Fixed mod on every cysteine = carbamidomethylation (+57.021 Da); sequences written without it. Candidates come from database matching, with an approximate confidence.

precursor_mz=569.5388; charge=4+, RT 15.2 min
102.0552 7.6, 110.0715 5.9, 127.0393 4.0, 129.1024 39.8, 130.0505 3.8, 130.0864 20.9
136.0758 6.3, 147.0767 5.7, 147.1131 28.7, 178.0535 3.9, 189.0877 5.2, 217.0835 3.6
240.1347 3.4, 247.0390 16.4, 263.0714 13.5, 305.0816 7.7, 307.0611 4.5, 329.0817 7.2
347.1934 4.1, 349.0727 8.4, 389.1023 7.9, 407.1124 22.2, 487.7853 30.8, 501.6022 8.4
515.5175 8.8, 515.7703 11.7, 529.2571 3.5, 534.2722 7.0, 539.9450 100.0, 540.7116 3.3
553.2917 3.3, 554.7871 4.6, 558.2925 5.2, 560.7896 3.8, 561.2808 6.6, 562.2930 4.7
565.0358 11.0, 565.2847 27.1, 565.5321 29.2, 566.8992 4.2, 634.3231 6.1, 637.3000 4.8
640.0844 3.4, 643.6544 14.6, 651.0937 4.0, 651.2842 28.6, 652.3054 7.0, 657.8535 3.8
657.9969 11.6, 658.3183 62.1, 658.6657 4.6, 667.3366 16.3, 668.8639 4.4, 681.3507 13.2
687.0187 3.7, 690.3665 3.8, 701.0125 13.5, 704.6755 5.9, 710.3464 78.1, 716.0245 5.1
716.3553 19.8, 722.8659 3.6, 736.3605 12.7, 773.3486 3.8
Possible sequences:
1. SEGIRDDRNEEKRITEAEK | 90%
Mods: none | Mass error: +2.7 ppm | Intensity explained: 66% | Protein match: Ezrin (EZR, P15311) | Location: 505-523 | Species: Homo sapiens | Neutral mass: 2274.126 Da | Residues whose order the peaks leave open: S1-E2, G3-D6, R8-E11, K12-R13, I14-E16
Ions assigned: 102.0552 -> imm E; 129.1024 -> y_1-H2O; 130.0864 -> y_1-NH3; 147.1131 -> y_1; 189.0877 -> a_2; 217.0835 -> b_2; 347.1934 -> y_3; 487.7853 -> y_8 2+; 501.6022 -> y_12 3+; 515.5175 -> y_17 4+; 515.7703 -> y_17 4+ M+1; 529.2571 -> b_13 3+; 539.9450 -> y_13 3+; 565.0358 -> precursor-H2O 4+; 565.2847 -> precursor-NH3 4+; 565.5321 -> precursor-NH3 4+ M+1; 643.6544 -> b_16 3+; 651.2842 -> b_11 2+; 658.3183 -> b_6; 667.3366 -> b_17 3+; 687.0187 -> y_17 3+; 690.3665 -> y_6; 710.3464 -> b_18 3+; 773.3486 -> b_7

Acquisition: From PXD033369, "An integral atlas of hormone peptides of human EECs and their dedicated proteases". The sample is from Homo sapiens. Lysates: urea lysis, methanol/chloroform peptide extraction; supernatants acidified. Reduction/alkylation, Oasis HLB SPE. Nano-LC C18 (Poroshell 50 cm), 95 min gradient, Orbitrap Exploris 480 DDA, stepped HCD. Recorded for this sample: genotype: CPE knockout. The peptides under study were measured in the absence of a protease digestion step. The measurements were made on Orbitrap Exploris 480.